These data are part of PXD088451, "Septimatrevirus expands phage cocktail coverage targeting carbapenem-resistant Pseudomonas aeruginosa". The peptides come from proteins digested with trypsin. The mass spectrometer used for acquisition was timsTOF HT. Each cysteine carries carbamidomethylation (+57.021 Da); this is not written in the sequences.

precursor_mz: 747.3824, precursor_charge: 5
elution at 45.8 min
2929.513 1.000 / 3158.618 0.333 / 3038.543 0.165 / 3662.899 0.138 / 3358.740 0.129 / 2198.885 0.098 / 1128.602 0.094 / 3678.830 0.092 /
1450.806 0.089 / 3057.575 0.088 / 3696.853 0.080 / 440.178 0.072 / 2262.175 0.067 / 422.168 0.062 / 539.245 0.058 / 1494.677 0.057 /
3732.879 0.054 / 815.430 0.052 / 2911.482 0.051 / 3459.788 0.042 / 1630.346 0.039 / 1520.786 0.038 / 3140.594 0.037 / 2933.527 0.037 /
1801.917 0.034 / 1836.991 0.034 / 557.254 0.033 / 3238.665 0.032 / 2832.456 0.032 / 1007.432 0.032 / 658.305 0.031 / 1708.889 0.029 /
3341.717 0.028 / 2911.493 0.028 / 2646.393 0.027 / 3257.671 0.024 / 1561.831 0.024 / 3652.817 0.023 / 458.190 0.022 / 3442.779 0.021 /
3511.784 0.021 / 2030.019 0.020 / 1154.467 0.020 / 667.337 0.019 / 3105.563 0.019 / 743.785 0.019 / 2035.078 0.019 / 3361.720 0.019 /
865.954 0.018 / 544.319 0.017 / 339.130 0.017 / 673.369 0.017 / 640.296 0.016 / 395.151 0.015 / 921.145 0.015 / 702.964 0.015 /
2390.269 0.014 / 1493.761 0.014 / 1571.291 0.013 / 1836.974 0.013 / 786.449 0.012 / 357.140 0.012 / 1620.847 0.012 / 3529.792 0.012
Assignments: 357.14 [b4-H2O], 458.19 [b5-H2O], 544.32 [y4], 557.25 [b6-H2O], 658.31 [b7-H2O], 673.37 [y5], 743.79 [precursor-H2O^5], 786.45 [y6], 921.15 [y24+++], 1128.60 [y10], 1450.81 [y13], 1520.79 [y27-NH3++], 1561.83 [y14-H2O], 1571.29 [y28-NH3++], 1620.85 [y29-NH3++], 1708.89 [y15], 1836.97 [y16], 2262.18 [y20], 2390.27 [y21], 2646.39 [y23], 2832.46 [y25], 2911.49 [y26-H2O], 2929.51 [y26], 3057.58 [y27], 3140.59 [y28-H2O], 3158.62 [y28], 3257.67 [y29], 3341.72 [y30-NH3], 3358.74 [y30], 3442.78 [y31-NH3], 3459.79 [y31], 3529.79 [y32-NH3], 3732.88 [precursor]
Suggested sequence: EGSTTVTQPADQQKPEAQKEEPPKPGSTLEQLQR
Match probability: 0.99
Runners-up: none
Modified residues: none; Molecular formula: C157H258N46O59; Precursor mass error: +4.1 ppm; Matched intensity: 64%; Cleavages seen: 18 of 33; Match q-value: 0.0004; Precursor neutral mass: 3731.876 Da